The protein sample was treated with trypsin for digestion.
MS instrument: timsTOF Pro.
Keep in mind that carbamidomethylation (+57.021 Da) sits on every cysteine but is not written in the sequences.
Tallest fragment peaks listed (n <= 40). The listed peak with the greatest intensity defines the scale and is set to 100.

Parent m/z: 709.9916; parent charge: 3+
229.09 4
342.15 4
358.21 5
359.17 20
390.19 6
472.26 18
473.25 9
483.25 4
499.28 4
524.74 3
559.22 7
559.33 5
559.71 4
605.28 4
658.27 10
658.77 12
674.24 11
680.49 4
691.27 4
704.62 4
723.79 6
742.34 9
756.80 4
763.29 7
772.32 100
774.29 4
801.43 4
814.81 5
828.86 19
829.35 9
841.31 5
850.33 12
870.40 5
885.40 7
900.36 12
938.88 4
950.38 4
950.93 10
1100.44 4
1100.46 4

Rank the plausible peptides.
NIMLLPMGSADDGAHSQNEK - 99%

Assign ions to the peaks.
y15²⁺ (772.32), b3 (359.17), y16²⁺ (828.86), b4 (472.26), y13²⁺ M+1 (658.77), y13²⁺ (658.27), y18²⁺ (950.93), y6 (742.34), y17²⁺ (885.40), y14²⁺ (723.79), y3 (390.19), y8 (870.40), internal-IML (358.21), y5 (605.28), y10 (1100.46), b3-NH3 (342.15)

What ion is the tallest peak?
Ion y15²⁺ is the peak at m/z 772.32: the last 15 residues (PMGSADDGAHSQNEK), charge 2+.

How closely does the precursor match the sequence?
The calculated m/z comes out at 709.9981, for an error of -9.2 ppm.

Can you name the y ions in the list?
y3, y5, y6, y8, y10, y13, y14, y15, y16, y17 and y18.